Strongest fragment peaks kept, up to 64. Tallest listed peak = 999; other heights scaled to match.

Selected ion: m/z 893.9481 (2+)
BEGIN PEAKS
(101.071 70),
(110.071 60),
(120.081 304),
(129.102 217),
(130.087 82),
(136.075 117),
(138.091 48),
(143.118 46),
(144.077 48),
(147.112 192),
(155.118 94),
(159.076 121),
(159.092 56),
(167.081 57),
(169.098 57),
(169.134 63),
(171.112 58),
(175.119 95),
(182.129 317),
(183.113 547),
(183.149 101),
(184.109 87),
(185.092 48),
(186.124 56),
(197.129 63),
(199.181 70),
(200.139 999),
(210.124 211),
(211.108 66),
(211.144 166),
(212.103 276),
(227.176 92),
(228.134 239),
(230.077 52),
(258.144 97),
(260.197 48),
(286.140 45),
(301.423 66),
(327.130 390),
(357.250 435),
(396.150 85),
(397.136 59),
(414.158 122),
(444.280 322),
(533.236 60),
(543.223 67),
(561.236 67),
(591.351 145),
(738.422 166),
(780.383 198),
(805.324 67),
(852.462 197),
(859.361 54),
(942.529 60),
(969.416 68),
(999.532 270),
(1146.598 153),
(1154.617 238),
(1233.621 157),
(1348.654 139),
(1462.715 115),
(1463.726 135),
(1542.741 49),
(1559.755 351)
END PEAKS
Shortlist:
1. QVPNDSFFNFFSPLK	probable
Calculated mass: 1785.8726 Da
Explained intensity: 68%
Bond coverage: 13 of 14
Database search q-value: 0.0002
Protein match: Nucleosome assembly protein 1 like 4 (NAP1L4, A0A3Q2HV51)
Protein's organism: Equus caballus
Neutral mass: 1785.882 Da
Order not fixed by the main ion series: Q1-V2
Explained peaks: a1 (101.071) | imm(F) (120.081) | y1-H2O (129.102) | y1-NH3 (130.087) | y1 (147.112) | internal SP-H2O (167.081) | internal VP-CO (169.134) | internal PL-CO (183.149) | internal PN-CO (184.109) | internal SP (185.092) | internal VP (197.129) | a2 (200.139) | b2-H2O (210.124) | b2-NH3 (211.108) | internal PL (211.144) | internal PN (212.103) | b2 (228.134) | internal ND (230.077) | y2 (260.197) | internal PND (327.130) | y3 (357.250) | y4 (444.280) | y5 (591.351) | y6 (738.422) | y13++ (780.383) | y7 (852.462) | y8 (999.532) | y9 (1146.598) | y10 (1233.621) | y11 (1348.654) | y12 (1462.715) | y12 isotope (1463.726) | y13-NH3 (1542.741) | y13 (1559.755)

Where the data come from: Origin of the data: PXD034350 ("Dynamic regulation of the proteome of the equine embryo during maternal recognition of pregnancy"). This one is from Equus caballus. Sample conditions: material: embryo (conceptus). Peptides were generated by digestion with trypsin. Spectra from Q Exactive HF, fragmentation method HCD.